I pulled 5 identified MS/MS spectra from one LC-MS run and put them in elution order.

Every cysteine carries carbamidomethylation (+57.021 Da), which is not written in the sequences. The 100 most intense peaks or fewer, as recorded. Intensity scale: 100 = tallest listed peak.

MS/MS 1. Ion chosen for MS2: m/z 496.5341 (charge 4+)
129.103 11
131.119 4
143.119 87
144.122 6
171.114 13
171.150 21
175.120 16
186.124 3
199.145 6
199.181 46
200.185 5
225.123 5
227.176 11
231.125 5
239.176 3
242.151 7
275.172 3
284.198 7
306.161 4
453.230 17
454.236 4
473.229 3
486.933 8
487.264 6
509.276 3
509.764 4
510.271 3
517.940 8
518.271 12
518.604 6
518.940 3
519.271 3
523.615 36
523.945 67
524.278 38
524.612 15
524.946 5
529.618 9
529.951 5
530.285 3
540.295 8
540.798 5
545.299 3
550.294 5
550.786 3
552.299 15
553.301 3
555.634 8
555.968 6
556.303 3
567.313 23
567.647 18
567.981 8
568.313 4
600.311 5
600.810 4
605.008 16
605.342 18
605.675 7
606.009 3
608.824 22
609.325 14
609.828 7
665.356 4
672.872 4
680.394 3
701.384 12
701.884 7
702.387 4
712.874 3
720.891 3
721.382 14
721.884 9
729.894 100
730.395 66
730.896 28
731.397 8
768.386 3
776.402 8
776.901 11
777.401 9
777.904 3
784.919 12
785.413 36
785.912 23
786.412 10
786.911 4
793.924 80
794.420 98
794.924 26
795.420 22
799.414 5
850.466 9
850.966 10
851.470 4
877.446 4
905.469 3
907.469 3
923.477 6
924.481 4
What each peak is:
175.12 y1 +R
306.16 y2 +M
453.23 y3 +F
552.30 y4 +V
680.39 y5 +K
923.48 y7 +EN
540.30 y8 2+ +R
608.82 y9 2+ +H
672.87 y10 2+ +K
701.38 y11 2+ +G
729.89 y12 2+ +G
486.93 y12 3+
793.92 y13 2+ +Q
529.62 y13 3+
850.47 y14 2+ +I
567.31 y14 3+
605.01 y15 3+ +I
171.11 b2 +GI
284.20 b3 +I
905.47 y7-H2O
600.31 y9-NH3 2+
720.89 y12-H2O 2+
721.38 y12-NH3 2+
784.92 y13-H2O 2+
785.41 y13-NH3 2+
143.12 a2
186.12 GK internal
199.18 II-CO internal
227.18 II internal
242.15 IQ internal
144.12 a2 isotope
200.19 II-CO internal isotope
454.24 y3 isotope
487.26 y12 3+ isotope
529.95 y13 3+ isotope
530.29 y13 3+ 2nd isotope
540.80 y8 2+ isotope
553.30 y4 isotope
567.65 y14 3+ isotope
567.98 y14 3+ 2nd isotope
568.31 y14 3+ 3rd isotope
600.81 y9-NH3 2+ isotope
605.34 y15 3+ isotope
605.68 y15 3+ 2nd isotope
606.01 y15 3+ 3rd isotope
609.33 y9 2+ isotope
609.83 y9 2+ 2nd isotope
701.88 y11 2+ isotope
702.39 y11 2+ 2nd isotope
721.88 y12-NH3 2+ isotope
730.40 y12 2+ isotope
730.90 y12 2+ 2nd isotope
731.40 y12 2+ 3rd isotope
785.91 y13-NH3 2+ isotope
786.41 y13-NH3 2+ 2nd isotope
786.91 y13-NH3 2+ 3rd isotope
794.42 y13 2+ isotope
794.92 y13 2+ 2nd isotope
795.42 y13 2+ 3rd isotope
850.97 y14 2+ isotope
851.47 y14 2+ 2nd isotope
924.48 y7 isotope
Peptide candidates:
  GIIIQGGKHRENKVFMR [high, 99%]

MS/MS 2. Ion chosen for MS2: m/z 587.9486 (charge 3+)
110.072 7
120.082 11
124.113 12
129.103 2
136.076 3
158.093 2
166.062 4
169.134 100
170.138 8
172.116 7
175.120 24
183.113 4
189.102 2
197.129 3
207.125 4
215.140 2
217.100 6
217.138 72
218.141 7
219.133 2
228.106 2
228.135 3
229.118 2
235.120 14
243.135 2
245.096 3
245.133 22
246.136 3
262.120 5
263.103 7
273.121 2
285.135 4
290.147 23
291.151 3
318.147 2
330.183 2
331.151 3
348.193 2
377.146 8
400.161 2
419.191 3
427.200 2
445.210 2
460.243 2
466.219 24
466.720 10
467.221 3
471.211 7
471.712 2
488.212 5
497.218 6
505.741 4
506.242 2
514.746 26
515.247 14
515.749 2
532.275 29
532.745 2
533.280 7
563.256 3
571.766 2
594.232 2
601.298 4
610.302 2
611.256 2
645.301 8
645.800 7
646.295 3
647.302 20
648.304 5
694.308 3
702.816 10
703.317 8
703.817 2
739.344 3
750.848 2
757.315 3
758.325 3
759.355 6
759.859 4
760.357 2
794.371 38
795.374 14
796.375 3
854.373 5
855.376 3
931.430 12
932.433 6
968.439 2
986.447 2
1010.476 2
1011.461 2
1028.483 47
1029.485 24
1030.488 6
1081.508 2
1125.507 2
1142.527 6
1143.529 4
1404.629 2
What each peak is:
175.12 y1 +R
290.15 y2 +D
419.19 y3 +E
532.28 y4 +L
647.30 y5 +D
794.37 y6 +F
931.43 y7 +H
466.22 y7 2+
1028.48 y8 +P
514.75 y8 2+
1142.53 y9 +N
571.77 y9 2+
645.30 y10 2+ +F
1404.63 y11 +N[Deamidated]
702.82 y11 2+
759.36 y12 2+ +I
245.13 b2 +IM
158.09 y1-NH3
273.12 y2-NH3
1010.48 y8-H2O
1011.46 y8-NH3
505.74 y8-H2O 2+
1125.51 y9-NH3
563.26 y9-NH3 2+
694.31 y11-NH3 2+
750.85 y12-NH3 2+
217.14 a2
207.13 PH-CO internal
215.14 LE-CO internal
229.12 IN[Deamidated] internal
235.12 PH internal
243.14 LE internal
262.12 FN internal
263.10 N[Deamidated]F internal
285.14 HF internal
377.15 N[Deamidated]FN internal
400.16 HFD internal
497.22 PHFD internal
610.30 PHFDL internal
739.34 PHFDLE internal
110.07 imm(H)
120.08 imm(F)
218.14 a2 isotope
246.14 b2 isotope
291.15 y2 isotope
466.72 y7 2+ isotope
467.22 y7 2+ 2nd isotope
506.24 y8-H2O 2+ isotope
515.25 y8 2+ isotope
515.75 y8 2+ 2nd isotope
533.28 y4 isotope
645.80 y10 2+ isotope
648.30 y5 isotope
703.32 y11 2+ isotope
703.82 y11 2+ 2nd isotope
759.86 y12 2+ isotope
760.36 y12 2+ 2nd isotope
795.37 y6 isotope
796.38 y6 2nd isotope
932.43 y7 isotope
1029.49 y8 isotope
1030.49 y8 2nd isotope
1143.53 y9 isotope
Peptide candidates:
  IMIN[Deamidated]FNPHFDLEDR [high, 99%]

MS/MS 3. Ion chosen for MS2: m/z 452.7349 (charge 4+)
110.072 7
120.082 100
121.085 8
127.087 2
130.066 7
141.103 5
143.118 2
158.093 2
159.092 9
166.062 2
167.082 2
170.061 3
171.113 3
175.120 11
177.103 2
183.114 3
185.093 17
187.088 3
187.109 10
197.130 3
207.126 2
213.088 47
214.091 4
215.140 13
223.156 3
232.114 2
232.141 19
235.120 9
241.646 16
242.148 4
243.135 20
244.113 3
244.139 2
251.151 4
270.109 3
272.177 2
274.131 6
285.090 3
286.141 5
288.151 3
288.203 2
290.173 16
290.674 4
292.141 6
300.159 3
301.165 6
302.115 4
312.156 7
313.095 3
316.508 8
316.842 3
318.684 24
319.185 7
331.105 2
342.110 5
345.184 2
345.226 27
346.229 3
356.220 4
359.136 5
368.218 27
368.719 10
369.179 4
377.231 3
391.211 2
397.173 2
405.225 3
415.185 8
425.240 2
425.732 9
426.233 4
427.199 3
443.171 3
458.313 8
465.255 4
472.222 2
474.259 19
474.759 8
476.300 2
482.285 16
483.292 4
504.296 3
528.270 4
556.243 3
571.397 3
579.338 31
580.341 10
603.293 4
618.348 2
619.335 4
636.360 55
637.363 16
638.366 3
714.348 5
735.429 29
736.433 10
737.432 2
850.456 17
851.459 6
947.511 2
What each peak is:
175.12 y1 +R
232.14 y2 +G
345.23 y3 +I
482.29 y4 +H
241.65 y4 2+
579.34 y5 +P
290.17 y5 2+
636.36 y6 +G
318.68 y6 2+
735.43 y7 +V
368.22 y7 2+
850.46 y8 +D
425.73 y8 2+
947.51 y9 +P
474.26 y9 2+
316.51 y9 3+
243.14 b2 +LE
356.22 b3 +I
714.35 b6 +WDG
158.09 y1-NH3
465.26 y4-NH3
619.34 y6-NH3
215.14 a2
143.12 IG-CO internal
171.11 IG internal
185.09 PD-CO internal
207.13 PH-CO internal
213.09 PD internal
223.16 HI-CO internal
235.12 PH internal
251.15 HI internal
292.14 GPH internal
302.12 WD internal
312.16 PDV internal
359.14 WDG internal
369.18 PDVG internal
391.21 VGPH internal
405.23 GPHI internal
472.22 IWDG internal
603.29 PDVGPH internal
110.07 imm(H)
120.08 imm(F)
159.09 imm(W)
121.09 imm(F) isotope
214.09 PD internal isotope
242.15 y4 2+ isotope
244.14 b2 isotope
290.67 y5 2+ isotope
316.84 y9 3+ isotope
319.19 y6 2+ isotope
346.23 y3 isotope
368.72 y7 2+ isotope
426.23 y8 2+ isotope
474.76 y9 2+ isotope
483.29 y4 isotope
580.34 y5 isotope
637.36 y6 isotope
638.37 y6 2nd isotope
736.43 y7 isotope
737.43 y7 2nd isotope
851.46 y8 isotope
Peptide candidates:
  LEIWDGFPDVGPHIGR [high, 99%]

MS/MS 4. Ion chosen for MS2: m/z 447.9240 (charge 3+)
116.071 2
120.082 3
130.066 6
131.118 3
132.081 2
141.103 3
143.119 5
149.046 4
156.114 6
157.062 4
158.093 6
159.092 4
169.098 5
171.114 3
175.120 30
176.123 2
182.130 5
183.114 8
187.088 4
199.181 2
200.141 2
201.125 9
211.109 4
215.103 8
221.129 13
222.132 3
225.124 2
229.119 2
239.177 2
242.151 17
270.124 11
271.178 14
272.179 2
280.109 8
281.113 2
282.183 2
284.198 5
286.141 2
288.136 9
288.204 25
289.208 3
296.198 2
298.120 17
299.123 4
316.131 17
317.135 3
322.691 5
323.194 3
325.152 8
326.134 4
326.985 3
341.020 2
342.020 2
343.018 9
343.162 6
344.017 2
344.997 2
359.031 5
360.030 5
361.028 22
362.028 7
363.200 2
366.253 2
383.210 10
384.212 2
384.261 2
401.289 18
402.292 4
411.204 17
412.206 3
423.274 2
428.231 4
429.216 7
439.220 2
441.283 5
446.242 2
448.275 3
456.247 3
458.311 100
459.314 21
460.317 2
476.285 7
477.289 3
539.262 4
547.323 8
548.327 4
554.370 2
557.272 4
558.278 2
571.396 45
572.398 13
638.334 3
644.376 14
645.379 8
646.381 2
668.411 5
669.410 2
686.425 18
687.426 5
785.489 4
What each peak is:
175.12 y1 +R
288.20 y2 +L
401.29 y3 +L
458.31 y4 +G
571.40 y5 +L
686.43 y6 +D
785.49 y7 +V
316.13 b2 +EW
429.22 b3 +I
557.27 b4 +Q
158.09 y1-NH3
271.18 y2-NH3
384.26 y3-NH3
441.28 y4-NH3
554.37 y5-NH3
668.41 y6-H2O
298.12 b2-H2O
411.20 b3-H2O
539.26 b4-H2O
638.33 b5-H2O
288.14 a2
143.12 LG-CO internal
171.11 LG internal
201.13 DL-CO internal
215.10 VD internal
229.12 DL internal
242.15 IQ internal
284.20 LGL internal
286.14 DLG internal
343.16 QVD internal
428.23 WIQ internal
456.25 IQVD internal
159.09 imm(W)
176.12 y1 isotope
272.18 y2-NH3 isotope
289.21 y2 isotope
299.12 b2-H2O isotope
317.14 b2 isotope
402.29 y3 isotope
412.21 b3-H2O isotope
459.31 y4 isotope
460.32 y4 2nd isotope
558.28 b4 isotope
572.40 y5 isotope
669.41 y6-H2O isotope
687.43 y6 isotope
Peptide candidates:
  EWIQVDLGLLR [high, 99%]

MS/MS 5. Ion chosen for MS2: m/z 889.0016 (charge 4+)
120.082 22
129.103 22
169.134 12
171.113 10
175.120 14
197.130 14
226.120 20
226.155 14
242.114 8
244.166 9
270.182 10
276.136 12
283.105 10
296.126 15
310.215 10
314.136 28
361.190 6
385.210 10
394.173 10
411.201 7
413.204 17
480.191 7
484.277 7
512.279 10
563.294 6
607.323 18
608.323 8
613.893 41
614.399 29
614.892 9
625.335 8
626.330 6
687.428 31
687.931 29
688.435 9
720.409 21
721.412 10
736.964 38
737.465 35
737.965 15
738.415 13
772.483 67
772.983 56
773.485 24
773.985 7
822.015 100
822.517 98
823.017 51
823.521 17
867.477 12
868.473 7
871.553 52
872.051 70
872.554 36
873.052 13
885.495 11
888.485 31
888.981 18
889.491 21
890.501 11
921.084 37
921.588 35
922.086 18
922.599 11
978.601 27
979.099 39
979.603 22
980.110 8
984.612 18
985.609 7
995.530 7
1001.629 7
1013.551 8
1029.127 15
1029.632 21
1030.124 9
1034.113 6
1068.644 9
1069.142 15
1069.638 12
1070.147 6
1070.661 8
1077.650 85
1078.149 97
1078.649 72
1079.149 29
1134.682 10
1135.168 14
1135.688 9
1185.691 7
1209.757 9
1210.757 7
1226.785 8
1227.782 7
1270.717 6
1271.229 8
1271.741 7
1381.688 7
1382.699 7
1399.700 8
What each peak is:
175.12 y1 +R
1001.63 y8
1226.79 y10 +PK
613.89 y10 2+
687.43 y11 2+ +F
736.96 y12 2+ +V
772.48 y13 2+ +A
822.02 y14 2+ +V
871.55 y15 2+ +V
921.08 y16 2+ +V
978.60 y17 2+ +D
1029.13 y18 2+ +T
1077.65 y19 2+ +P
1134.68 y20 2+ +N
1270.72 y23 2+ +GNT
625.34 b6
738.42 b7 +L
885.50 b8 +F
1013.55 b9 +Q
1399.70 b13
984.61 y8-NH3
1209.76 y10-NH3
1068.64 y19-H2O 2+
1069.14 y19-NH3 2+
283.11 b3-H2O
411.20 b4-H2O
607.32 b6-H2O
720.41 b7-H2O
867.48 b8-H2O
995.53 b9-H2O
1381.69 b13-H2O
169.13 PV-CO internal
171.11 VA internal
197.13 PV internal
226.16 KP internal
270.18 VVA internal
276.14 FQ internal
296.13 PTD-H2O internal
310.22 PVL internal
314.14 PTD internal
413.20 PTDV internal
512.28 PTDVV internal
120.08 imm(F)
608.32 b6-H2O isotope
614.40 y10 2+ isotope
687.93 y11 2+ isotope
688.44 y11 2+ 2nd isotope
721.41 b7-H2O isotope
737.47 y12 2+ isotope
737.97 y12 2+ 2nd isotope
772.98 y13 2+ isotope
773.49 y13 2+ 2nd isotope
773.99 y13 2+ 3rd isotope
822.52 y14 2+ isotope
823.02 y14 2+ 2nd isotope
823.52 y14 2+ 3rd isotope
868.47 b8-H2O isotope
872.05 y15 2+ isotope
872.55 y15 2+ 2nd isotope
873.05 y15 2+ 3rd isotope
921.59 y16 2+ isotope
922.09 y16 2+ 2nd isotope
979.10 y17 2+ isotope
979.60 y17 2+ 2nd isotope
980.11 y17 2+ 3rd isotope
985.61 y8-NH3 isotope
1029.63 y18 2+ isotope
1069.64 y19-NH3 2+ isotope
1070.15 y19-NH3 2+ 2nd isotope
1078.15 y19 2+ isotope
1078.65 y19 2+ 2nd isotope
1079.15 y19 2+ 3rd isotope
1210.76 y10-NH3 isotope
1227.78 y10 isotope
1271.23 y23 2+ isotope
1271.74 y23 2+ 2nd isotope
1382.70 b13-H2O isotope
Peptide candidates:
  EGNKPVLFQGNTNPTDVVVAVFPKPLITRFVR [high, 99%]

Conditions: Source organism: Homo sapiens. Proteolysis: trypsin. Precursors were fragmented using HCD.